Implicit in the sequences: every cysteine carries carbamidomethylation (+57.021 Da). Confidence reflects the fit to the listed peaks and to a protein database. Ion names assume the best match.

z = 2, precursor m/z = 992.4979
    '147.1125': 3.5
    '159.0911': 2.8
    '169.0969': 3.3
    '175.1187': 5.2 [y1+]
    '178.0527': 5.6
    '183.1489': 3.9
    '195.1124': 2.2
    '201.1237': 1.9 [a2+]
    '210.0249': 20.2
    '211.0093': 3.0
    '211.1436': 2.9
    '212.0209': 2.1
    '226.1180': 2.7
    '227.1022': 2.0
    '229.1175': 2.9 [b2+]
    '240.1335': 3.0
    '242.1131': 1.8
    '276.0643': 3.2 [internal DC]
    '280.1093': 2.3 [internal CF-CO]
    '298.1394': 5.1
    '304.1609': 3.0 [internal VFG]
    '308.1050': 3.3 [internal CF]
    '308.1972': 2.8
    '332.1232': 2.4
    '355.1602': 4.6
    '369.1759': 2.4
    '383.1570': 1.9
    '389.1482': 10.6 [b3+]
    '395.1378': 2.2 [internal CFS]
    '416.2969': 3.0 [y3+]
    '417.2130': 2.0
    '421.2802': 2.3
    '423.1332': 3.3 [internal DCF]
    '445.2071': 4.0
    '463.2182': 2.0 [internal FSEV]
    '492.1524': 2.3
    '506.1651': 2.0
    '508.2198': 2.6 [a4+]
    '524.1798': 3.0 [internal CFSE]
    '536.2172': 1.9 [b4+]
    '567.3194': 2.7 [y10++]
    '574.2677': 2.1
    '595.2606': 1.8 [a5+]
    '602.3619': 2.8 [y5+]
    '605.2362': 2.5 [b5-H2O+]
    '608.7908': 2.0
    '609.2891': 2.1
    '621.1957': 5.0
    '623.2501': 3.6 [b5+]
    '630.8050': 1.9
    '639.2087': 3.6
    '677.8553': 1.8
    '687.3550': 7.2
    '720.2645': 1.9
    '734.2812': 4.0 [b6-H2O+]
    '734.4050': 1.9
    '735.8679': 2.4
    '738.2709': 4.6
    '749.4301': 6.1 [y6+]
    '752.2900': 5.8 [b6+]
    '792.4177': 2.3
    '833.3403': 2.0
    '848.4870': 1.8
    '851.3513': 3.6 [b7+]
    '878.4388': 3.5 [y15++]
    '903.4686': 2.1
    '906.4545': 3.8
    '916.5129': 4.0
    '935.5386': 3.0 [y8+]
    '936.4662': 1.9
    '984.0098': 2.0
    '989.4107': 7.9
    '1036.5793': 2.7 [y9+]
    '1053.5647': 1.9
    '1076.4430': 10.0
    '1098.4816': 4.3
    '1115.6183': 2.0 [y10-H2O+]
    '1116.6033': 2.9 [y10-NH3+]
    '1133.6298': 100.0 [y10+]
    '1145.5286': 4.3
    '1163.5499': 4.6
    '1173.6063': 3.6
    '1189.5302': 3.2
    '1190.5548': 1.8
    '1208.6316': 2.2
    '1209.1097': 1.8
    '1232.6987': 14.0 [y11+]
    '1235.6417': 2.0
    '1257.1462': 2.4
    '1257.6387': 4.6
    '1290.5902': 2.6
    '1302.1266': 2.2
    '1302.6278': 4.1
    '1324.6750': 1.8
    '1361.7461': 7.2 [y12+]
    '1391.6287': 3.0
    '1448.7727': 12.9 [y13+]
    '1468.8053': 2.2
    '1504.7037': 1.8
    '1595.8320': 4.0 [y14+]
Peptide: IDCFSEVPTSVFGEKLR (prob. 0.99)
Modified residues: only the fixed ones
Chemical formula: C88H138N22O28S
Theoretical neutral mass: 1982.9772 Da
Precursor error: +2.1 ppm
From protein: Nucleolar protein 56 (Nop56, Q9D6Z1)
Residues: 382-398
Organism: Mus musculus
Residues the ladder does not order: I1-D2, S10-V11, G13-E14, K15-L16

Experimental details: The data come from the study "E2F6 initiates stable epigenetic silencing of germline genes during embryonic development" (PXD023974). This sample is of Mus musculus origin. Recorded for this sample: strain: E14TG2a embryonic stem cells; material: nuclear extract; genotype: 3xHA-E2F6 expressing; treatment: anti-HA immunoprecipitation. The experiment used Q Exactive Plus as its mass spectrometer.